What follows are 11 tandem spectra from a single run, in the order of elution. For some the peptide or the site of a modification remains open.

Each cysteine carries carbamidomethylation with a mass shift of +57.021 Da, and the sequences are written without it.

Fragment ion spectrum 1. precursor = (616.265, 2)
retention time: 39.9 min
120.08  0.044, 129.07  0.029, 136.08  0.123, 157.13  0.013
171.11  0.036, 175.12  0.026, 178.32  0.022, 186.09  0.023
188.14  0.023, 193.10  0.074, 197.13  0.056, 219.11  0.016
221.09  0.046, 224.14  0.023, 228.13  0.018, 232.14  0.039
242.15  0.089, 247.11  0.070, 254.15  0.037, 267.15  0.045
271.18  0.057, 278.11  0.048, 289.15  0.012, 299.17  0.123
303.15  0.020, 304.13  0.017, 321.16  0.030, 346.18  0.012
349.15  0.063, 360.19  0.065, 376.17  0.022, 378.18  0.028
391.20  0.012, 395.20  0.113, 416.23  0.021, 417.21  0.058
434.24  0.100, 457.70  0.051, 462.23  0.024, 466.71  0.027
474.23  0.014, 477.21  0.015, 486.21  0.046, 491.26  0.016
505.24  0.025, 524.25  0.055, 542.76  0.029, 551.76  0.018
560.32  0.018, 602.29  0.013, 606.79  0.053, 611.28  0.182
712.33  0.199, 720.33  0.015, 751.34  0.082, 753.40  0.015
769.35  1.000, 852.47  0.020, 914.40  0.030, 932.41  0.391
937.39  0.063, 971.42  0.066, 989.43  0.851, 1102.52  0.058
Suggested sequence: FFGCTNPTCK
P(correct): 0.90
Calculated mass: 1230.5162 Da; Backbone bonds with an ion: 3 of 9
Ions assigned: 120.08 -> Imm-F; 267.15 -> a2; 505.24 -> y4; 720.33 -> y6; 937.39 -> y8

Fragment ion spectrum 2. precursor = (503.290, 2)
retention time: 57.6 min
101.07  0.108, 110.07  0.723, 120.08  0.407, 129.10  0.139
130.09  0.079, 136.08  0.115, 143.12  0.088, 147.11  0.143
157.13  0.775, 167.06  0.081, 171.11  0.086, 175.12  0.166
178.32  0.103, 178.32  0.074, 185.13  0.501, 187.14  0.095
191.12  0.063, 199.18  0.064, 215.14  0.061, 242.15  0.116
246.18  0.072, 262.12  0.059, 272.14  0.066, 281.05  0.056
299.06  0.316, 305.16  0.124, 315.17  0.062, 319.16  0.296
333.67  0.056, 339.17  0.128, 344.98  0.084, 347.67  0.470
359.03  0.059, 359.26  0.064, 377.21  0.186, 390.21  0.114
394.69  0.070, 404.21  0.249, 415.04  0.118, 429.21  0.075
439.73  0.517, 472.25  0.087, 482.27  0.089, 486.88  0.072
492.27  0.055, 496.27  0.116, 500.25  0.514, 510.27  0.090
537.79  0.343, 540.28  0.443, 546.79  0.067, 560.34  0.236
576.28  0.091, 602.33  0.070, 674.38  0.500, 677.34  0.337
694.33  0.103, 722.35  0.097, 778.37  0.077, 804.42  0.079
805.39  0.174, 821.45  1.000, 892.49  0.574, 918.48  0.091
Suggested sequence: LAFNSNLVK
P(correct): 0.99
Calculated mass: 1004.5655 Da; Backbone bonds with an ion: 7 of 8
Ions assigned: 120.08 -> Imm-F; 129.10 -> y1-18; 130.09 -> y1-17; 147.11 -> y1; 157.13 -> a2; 185.13 -> b2; 246.18 -> y2; 315.17 -> internal-SNL; 359.26 -> y3; 429.21 -> b4-17; 560.34 -> y5; 674.38 -> y6; 804.42 -> y7-17; 821.45 -> y7; 892.49 -> y8
Probably mixed in: RDVEHGLAITLQHYTTR (4+), giving 175.12 -> y1; 272.14 -> b2; 377.21 -> y3; 500.25 -> b4; 540.28 -> y4; 677.34 -> y5; 694.33 -> b6; 805.39 -> y6; 918.48 -> y7

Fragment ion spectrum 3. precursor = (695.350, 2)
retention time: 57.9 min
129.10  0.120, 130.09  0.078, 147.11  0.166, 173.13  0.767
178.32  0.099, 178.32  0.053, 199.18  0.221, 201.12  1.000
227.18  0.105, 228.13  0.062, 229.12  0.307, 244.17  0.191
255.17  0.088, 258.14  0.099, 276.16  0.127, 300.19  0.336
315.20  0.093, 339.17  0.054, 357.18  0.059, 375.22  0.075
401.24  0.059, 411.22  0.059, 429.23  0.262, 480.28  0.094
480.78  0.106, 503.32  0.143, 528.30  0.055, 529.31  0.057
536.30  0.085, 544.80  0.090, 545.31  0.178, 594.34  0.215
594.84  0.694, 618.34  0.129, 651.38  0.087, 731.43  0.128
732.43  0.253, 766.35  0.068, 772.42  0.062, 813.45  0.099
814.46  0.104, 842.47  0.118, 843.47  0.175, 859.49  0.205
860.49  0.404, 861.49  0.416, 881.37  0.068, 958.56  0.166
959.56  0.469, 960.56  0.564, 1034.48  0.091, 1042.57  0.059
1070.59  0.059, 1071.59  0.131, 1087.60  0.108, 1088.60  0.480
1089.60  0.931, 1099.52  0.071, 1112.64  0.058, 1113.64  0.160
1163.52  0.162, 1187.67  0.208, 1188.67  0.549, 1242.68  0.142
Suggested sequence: LLEDM[+15.9949]TNELAPK
P(correct): 0.90
Calculated mass: 1388.6857 Da; Backbone bonds with an ion: 6 of 11
Ions assigned: 129.10 -> y1-18; 130.09 -> y1-17; 147.11 -> y1; 199.18 -> a2; 227.18 -> b2; 244.17 -> y2; 315.20 -> y3; 772.42 -> y7; 1034.48 -> y9; 1099.52 -> y10-64; 1163.52 -> y10

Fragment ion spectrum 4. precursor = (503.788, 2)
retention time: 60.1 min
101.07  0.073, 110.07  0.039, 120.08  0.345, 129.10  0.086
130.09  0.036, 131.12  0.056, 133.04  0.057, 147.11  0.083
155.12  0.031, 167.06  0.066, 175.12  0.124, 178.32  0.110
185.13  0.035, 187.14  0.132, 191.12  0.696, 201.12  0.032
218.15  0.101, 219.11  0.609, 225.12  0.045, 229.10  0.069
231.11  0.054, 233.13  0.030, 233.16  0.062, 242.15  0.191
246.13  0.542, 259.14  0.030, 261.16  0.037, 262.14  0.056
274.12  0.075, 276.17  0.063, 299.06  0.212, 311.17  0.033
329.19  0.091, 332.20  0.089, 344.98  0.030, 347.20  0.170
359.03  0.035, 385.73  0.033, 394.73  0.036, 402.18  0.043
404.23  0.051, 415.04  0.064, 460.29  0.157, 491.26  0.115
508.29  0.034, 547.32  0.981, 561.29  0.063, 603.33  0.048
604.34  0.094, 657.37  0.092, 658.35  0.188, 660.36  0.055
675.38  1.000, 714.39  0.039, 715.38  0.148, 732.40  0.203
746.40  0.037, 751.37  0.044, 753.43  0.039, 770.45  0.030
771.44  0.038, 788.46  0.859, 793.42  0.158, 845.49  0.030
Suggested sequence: AFLQSLATR
P(correct): 0.99
Calculated mass: 1005.5607 Da; Backbone bonds with an ion: 7 of 8
Ions assigned: 101.07 -> Imm-Q; 120.08 -> Imm-F; 175.12 -> y1; 185.13 -> internal-LA; 191.12 -> a2; 201.12 -> internal-SL; 219.11 -> b2; 233.16 -> internal-FL-28; 242.15 -> internal-LQ; 259.14 -> y2-17; 261.16 -> internal-FL; 276.17 -> y2; 329.19 -> y6-18^2; 332.20 -> b3; 347.20 -> y3; 385.73 -> y7-18^2; 394.73 -> y7^2; 460.29 -> y4; 547.32 -> y5; 657.37 -> y6-18; 658.35 -> y6-17; 675.38 -> y6; 770.45 -> y7-18; 771.44 -> y7-17; 788.46 -> y7

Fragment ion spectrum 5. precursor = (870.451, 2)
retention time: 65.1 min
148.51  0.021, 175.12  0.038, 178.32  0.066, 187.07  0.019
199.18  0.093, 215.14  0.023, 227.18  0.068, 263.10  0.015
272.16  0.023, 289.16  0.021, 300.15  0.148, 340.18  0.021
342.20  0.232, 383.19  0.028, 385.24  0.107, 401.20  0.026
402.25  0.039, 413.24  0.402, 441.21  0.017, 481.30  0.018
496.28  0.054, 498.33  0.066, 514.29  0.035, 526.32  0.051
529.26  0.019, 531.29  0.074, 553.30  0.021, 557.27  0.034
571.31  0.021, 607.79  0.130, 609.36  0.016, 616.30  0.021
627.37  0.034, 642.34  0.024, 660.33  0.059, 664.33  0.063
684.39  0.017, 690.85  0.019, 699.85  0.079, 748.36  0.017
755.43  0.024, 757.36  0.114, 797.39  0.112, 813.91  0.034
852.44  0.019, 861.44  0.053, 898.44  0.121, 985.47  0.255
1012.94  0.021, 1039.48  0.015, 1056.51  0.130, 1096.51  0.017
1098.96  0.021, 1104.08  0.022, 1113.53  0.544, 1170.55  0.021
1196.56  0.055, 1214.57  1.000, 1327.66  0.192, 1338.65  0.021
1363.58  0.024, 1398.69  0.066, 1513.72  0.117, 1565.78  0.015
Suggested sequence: LLDAITGASTHEELNR
P(correct): 0.99
Calculated mass: 1738.8850 Da; Backbone bonds with an ion: 15 of 15
Ions assigned: 175.12 -> y1; 187.07 -> internal-DA; 199.18 -> a2; 215.14 -> internal-IT; 227.18 -> b2; 272.16 -> internal-ITG; 289.16 -> y2; 300.15 -> internal-LDA; 342.20 -> b3; 385.24 -> a4; 401.20 -> internal-DAIT; 402.25 -> y3; 413.24 -> b4; 498.33 -> a5; 526.32 -> b5; 531.29 -> y4; 557.27 -> y10^2; 607.79 -> y11^2; 609.36 -> b6-18; 627.37 -> b6; 660.33 -> y5; 664.33 -> y12^2; 684.39 -> b7; 690.85 -> y13-18^2; 699.85 -> y13^2; 748.36 -> y14-18^2; 755.43 -> b8; 757.36 -> y14^2; 797.39 -> y6; 813.91 -> y15^2; 861.44 -> parent-18^2; 898.44 -> y7; 985.47 -> y8; 1039.48 -> y9-17; 1056.51 -> y9; 1096.51 -> y10-17; 1113.53 -> y10; 1196.56 -> y11-18; 1214.57 -> y11; 1327.66 -> y12; 1338.65 -> b13; 1398.69 -> y13; 1513.72 -> y14; 1565.78 -> b15

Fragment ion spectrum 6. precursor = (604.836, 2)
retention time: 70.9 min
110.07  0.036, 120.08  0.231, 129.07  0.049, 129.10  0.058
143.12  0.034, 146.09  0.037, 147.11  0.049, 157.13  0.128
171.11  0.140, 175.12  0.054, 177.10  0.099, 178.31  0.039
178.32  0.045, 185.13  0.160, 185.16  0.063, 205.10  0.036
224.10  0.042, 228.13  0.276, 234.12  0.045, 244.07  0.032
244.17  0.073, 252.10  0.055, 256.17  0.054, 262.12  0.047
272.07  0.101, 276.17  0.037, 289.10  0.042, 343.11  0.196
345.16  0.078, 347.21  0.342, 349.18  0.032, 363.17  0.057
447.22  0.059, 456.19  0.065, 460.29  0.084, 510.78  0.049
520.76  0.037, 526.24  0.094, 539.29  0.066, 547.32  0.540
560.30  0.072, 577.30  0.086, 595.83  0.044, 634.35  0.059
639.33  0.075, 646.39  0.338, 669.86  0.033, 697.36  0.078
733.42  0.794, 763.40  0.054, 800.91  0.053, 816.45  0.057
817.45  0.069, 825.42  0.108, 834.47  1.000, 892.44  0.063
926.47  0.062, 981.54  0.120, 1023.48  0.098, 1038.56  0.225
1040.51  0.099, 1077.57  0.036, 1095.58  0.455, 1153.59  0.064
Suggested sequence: LGGFTSVSIATR
P(correct): 0.99
Calculated mass: 1207.6561 Da; Backbone bonds with an ion: 11 of 11
Ions assigned: 120.08 -> Imm-F; 143.12 -> a2; 157.13 -> internal-IA-28; 171.11 -> b2; 175.12 -> y1; 177.10 -> internal-GF-28; 185.13 -> internal-IA; 205.10 -> internal-GF; 228.13 -> b3; 262.12 -> internal-GGF; 276.17 -> y2; 347.21 -> y3; 363.17 -> internal-GGFT; 460.29 -> y4; 510.78 -> y10-18^2; 539.29 -> y11-18^2; 547.32 -> y5; 595.83 -> parent-18^2; 646.39 -> y6; 733.42 -> y7; 816.45 -> y8-18; 834.47 -> y8; 981.54 -> y9; 1038.56 -> y10; 1077.57 -> y11-18; 1095.58 -> y11

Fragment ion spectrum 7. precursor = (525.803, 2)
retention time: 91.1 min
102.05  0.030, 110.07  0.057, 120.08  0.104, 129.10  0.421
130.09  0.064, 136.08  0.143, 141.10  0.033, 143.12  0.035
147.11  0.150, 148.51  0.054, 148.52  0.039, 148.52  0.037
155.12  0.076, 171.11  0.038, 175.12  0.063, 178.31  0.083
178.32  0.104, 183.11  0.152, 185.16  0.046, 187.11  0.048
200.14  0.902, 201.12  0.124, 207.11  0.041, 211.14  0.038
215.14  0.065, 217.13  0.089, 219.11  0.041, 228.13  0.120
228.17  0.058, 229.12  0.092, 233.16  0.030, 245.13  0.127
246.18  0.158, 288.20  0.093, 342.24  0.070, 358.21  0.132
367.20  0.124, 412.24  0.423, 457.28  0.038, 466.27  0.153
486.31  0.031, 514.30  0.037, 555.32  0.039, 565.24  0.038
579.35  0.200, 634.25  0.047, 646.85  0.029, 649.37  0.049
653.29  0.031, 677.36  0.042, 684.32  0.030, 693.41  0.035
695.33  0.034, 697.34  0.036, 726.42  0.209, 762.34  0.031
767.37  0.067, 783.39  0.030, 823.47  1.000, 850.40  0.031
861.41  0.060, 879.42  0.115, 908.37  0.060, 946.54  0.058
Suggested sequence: NLPFIVGYK
P(correct): 0.99
Calculated mass: 1049.5910 Da; Backbone bonds with an ion: 6 of 8
Ions assigned: 120.08 -> Imm-F; 129.10 -> y1-18; 130.09 -> y1-17; 136.08 -> Imm-Y; 147.11 -> y1; 200.14 -> a2; 211.14 -> internal-LP; 217.13 -> internal-PF-28; 228.13 -> b2; 245.13 -> internal-PF; 358.21 -> internal-LPF; 367.20 -> y3; 412.24 -> y7^2; 457.28 -> internal-PFIV; 466.27 -> y4; 514.30 -> internal-PFIVG; 579.35 -> y5; 677.36 -> internal-PFIVGY; 726.42 -> y6; 823.47 -> y7

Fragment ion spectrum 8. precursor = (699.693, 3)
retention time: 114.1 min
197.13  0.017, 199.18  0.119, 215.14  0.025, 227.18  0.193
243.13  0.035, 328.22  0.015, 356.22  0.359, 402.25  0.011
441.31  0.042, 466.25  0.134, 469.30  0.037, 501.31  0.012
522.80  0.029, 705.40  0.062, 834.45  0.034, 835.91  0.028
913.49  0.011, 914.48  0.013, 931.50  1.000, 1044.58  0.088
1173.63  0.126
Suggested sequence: ALELPEHLTDLFEREER
P(correct): 0.60
Competing matches: none of these (0.40)
Ions assigned: 835.91 -> y13^2

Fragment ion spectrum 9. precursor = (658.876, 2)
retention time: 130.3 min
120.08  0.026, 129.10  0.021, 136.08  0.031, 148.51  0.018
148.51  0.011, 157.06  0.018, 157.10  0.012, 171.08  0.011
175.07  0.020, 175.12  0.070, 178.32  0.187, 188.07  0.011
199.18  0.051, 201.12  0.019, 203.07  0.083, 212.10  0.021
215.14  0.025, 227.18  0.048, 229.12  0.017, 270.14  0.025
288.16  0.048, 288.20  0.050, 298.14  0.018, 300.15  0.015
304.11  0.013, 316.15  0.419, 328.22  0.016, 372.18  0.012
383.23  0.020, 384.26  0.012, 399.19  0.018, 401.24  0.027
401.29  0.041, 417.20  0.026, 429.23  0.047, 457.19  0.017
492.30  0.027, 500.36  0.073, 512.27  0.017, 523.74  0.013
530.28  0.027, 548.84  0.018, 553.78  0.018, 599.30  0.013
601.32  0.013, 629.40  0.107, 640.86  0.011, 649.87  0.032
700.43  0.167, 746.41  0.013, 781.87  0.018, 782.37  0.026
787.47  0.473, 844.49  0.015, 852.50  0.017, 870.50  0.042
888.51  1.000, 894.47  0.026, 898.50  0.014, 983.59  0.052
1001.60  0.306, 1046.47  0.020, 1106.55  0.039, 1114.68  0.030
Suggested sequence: SDLLTSAEVLLR
P(correct): 0.99
Calculated mass: 1315.7347 Da; Backbone bonds with an ion: 10 of 11
Ions assigned: 175.07 -> a2; 175.12 -> y1; 199.18 -> internal-LL-28; 201.12 -> internal-DL-28; 203.07 -> b2; 215.14 -> internal-LT; 227.18 -> internal-LL; 229.12 -> internal-DL; 288.16 -> a3; 288.20 -> y2; 298.14 -> b3-18; 300.15 -> internal-AEV; 316.15 -> b3; 328.22 -> internal-LLT; 384.26 -> y3-17; 401.24 -> a4; 401.29 -> y3; 429.23 -> b4; 492.30 -> y9-18^2; 500.36 -> y4; 512.27 -> b5-18; 530.28 -> b5; 548.84 -> y10-18^2; 599.30 -> b6-18; 629.40 -> y5; 649.87 -> parent-18^2; 700.43 -> y6; 787.47 -> y7; 870.50 -> y8-18; 888.51 -> y8; 983.59 -> y9-18; 1001.60 -> y9; 1114.68 -> y10

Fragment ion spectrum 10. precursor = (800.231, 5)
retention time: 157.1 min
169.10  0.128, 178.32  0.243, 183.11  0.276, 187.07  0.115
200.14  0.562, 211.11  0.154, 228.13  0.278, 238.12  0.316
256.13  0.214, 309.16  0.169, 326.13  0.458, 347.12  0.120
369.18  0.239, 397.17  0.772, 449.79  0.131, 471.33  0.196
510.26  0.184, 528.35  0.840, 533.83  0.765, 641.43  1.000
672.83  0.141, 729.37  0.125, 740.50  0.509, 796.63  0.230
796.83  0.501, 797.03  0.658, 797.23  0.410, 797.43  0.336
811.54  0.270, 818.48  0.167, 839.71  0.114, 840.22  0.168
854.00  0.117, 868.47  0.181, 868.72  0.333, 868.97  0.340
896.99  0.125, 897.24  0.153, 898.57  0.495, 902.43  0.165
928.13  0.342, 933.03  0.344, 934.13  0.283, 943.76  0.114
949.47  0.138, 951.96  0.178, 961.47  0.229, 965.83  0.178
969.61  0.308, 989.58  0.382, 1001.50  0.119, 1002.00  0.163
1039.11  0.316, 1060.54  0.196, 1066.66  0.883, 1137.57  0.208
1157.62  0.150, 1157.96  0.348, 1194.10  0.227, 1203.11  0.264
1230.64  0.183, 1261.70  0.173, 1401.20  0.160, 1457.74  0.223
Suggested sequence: QVDALDAEALQHAISGSDVVISAAHFATLPASAVIGPVKK
P(correct): 0.90
Calculated mass: 3996.1320 Da; Backbone bonds with an ion: 16 of 39
Ions assigned: 169.10 -> internal-PA; 187.07 -> internal-DA; 200.14 -> a2; 211.11 -> b2-17; 228.13 -> b2; 238.12 -> internal-PAS-18; 256.13 -> internal-PAS; 326.13 -> b3-17; 347.12 -> internal-SGSD; 397.17 -> b4-17; 449.79 -> y9^2; 471.33 -> y4; 510.26 -> b5-17; 528.35 -> y5; 533.83 -> y11^2; 641.43 -> y6; 672.83 -> b13-18^2; 729.37 -> b14-18^2; 740.50 -> y7; 796.63 -> parent-18^5; 796.83 -> parent-17^5; 797.03 -> parent-17^5 13C; 797.23 -> parent-17^5 13C2; 797.43 -> parent-17^5 13C3; 811.54 -> y8; 818.48 -> y16^2; 854.00 -> y17^2; 898.57 -> y9; 902.43 -> b18-18^2; 933.03 -> y19^2; 951.96 -> b19-18^2; 969.61 -> y10; 989.58 -> y20^2; 1001.50 -> b20-18^2; 1002.00 -> b20-17^2; 1039.11 -> y21^2; 1066.66 -> y11; 1137.57 -> b23-17^2; 1157.62 -> y35^3; 1157.96 -> y35^3 13C; 1261.70 -> y26^2; 1401.20 -> b28-17^2; 1457.74 -> b14-18

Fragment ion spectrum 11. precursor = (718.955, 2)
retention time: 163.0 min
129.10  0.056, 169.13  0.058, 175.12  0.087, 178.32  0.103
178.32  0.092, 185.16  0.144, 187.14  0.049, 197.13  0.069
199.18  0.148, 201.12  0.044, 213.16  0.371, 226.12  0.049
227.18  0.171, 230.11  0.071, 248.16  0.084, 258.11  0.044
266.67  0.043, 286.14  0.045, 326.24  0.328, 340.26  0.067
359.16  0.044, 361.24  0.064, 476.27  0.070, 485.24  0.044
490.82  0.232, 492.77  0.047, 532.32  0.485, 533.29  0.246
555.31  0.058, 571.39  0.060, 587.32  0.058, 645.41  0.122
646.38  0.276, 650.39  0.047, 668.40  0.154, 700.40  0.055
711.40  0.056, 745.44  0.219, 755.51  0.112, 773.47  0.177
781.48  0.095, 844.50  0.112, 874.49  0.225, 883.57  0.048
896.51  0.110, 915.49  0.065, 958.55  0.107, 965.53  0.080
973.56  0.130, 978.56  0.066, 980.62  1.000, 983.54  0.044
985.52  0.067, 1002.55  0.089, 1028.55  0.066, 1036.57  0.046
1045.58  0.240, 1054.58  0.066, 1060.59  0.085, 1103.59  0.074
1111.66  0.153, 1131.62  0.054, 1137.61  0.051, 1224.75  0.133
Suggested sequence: LVLMPQALGLLLR
P(correct): 0.99
Calculated mass: 1435.8949 Da; Backbone bonds with an ion: 7 of 12
Ions assigned: 175.12 -> y1; 185.16 -> a2; 213.16 -> b2; 326.24 -> b3; 340.26 -> internal-LLL; 490.82 -> y9^2; 571.39 -> y5; 755.51 -> y7; 883.57 -> y8; 980.62 -> y9; 1111.66 -> y10; 1224.75 -> y11
Probably mixed in: VPVGTTIIDSATQEVIGDLTK (3+), giving 197.13 -> b2; 248.16 -> y2; 361.24 -> y3; 476.27 -> y4; 533.29 -> y5; 555.31 -> b6; 646.38 -> y6; 668.40 -> b7; 745.44 -> y7; 781.48 -> b8; 874.49 -> y8; 896.51 -> b9; 983.54 -> b10; 1002.55 -> y9; 1054.58 -> b11; 1103.59 -> y10

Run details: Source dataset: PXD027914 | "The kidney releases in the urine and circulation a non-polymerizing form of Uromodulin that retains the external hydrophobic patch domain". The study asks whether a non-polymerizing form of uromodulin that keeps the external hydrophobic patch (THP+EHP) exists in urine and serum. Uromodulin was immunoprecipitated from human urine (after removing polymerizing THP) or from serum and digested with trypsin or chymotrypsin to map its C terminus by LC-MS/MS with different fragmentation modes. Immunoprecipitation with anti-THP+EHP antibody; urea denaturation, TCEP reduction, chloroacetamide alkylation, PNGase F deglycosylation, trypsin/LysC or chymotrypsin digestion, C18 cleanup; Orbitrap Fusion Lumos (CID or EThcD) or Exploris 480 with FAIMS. Sample conditions: organism: Homo sapiens; method: Orbitrap Fusion Lumos, trypsin digest, EThcD. Proteolysis: trypsin. Peptides were fragmented with HCD.